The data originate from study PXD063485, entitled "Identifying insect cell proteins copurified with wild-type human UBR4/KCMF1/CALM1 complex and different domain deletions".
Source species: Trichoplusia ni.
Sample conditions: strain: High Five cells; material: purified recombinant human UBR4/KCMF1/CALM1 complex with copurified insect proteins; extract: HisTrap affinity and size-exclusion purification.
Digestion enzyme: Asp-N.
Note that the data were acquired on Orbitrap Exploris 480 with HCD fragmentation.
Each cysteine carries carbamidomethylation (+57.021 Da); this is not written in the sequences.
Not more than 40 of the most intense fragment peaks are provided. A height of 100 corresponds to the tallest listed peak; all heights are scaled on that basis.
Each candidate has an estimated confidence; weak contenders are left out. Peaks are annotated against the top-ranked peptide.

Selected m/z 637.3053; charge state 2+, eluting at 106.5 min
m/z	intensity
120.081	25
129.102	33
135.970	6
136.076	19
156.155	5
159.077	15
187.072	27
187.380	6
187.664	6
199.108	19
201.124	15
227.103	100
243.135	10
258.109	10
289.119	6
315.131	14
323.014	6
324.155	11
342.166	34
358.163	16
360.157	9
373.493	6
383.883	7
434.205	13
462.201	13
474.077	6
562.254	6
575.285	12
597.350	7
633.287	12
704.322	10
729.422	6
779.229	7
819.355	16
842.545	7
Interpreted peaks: y3 (342.166) | b2 (187.072) | b3 (258.109) | b4 (315.131) | b5 (462.201) | b6 (575.285) | b7 (704.322) | b8 (819.355) | y2-H2O (227.103) | y3-H2O (324.155) | a2 (159.077) | a5 (434.205) | int LE (243.135) | int LED (358.163) | F immonium (120.081)
Matches:
1. DAAGFLEDIPEP | 90%
PTMs: none; Precursor mass error: +6.8 ppm; Intensity explained: 63%; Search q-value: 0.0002; Source protein: Protein purity of essence (LOC113494523, A0A7E5VK81); Organism: Trichoplusia ni; Measured neutral mass: 1272.596 Da